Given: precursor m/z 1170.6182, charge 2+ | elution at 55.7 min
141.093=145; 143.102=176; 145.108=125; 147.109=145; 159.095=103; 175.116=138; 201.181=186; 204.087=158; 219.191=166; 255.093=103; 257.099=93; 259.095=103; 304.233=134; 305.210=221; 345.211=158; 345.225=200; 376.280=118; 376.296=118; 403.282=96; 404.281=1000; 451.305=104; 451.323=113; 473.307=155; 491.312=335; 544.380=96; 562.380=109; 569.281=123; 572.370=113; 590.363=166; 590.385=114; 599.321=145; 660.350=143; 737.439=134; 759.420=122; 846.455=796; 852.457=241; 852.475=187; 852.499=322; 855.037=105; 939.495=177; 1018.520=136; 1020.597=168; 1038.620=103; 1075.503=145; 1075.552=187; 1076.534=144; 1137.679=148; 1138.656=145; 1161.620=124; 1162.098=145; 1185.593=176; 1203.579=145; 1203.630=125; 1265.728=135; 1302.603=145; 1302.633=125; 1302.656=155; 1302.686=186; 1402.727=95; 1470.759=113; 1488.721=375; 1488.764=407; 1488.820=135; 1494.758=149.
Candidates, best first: {"(+304.21)-VSVFDSVVQGGDSVWEGLR": "almost certain"}
Chemical formula: C97[13C]7H162N27[15N]O33; Calculated mass: 2339.2064 Da; Error: +6.6 ppm; Bond coverage: 14 of 18; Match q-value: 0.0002; Neutral mass: 2339.222 Da; Residues whose order the peaks leave open: G10-D12, W15-E16, G17-L18
Annotated peaks: 175.116 y1 | 305.210 intact tag | 345.225 y3 | 376.280 a1 | 404.281 b1 | 473.307 b2-H2O | 491.312 b2 | 562.380 a3 | 572.370 b3-H2O | 590.385 b3 | 660.350 y5 | 737.439 b4 | 759.420 y6 | 846.455 y7 | 852.475 b5 | 939.495 b6 | 1075.503 y10 | 1161.620 precursor-H2O^2 | 1162.098 precursor-NH3^2 | 1203.579 y11 | 1265.728 b9 | 1302.633 y12 | 1470.759 y14-H2O | 1488.764 y14 | 1494.758 b12

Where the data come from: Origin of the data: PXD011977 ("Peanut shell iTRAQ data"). Derived from Arachis hypogaea. Sample conditions: run type: fraction series; material: shell; extract: high-pH reversed-phase peptide fraction; itraq channels: mixed treatment conditions. Protease for the digest: trypsin. The measurements were made on TripleTOF 5600.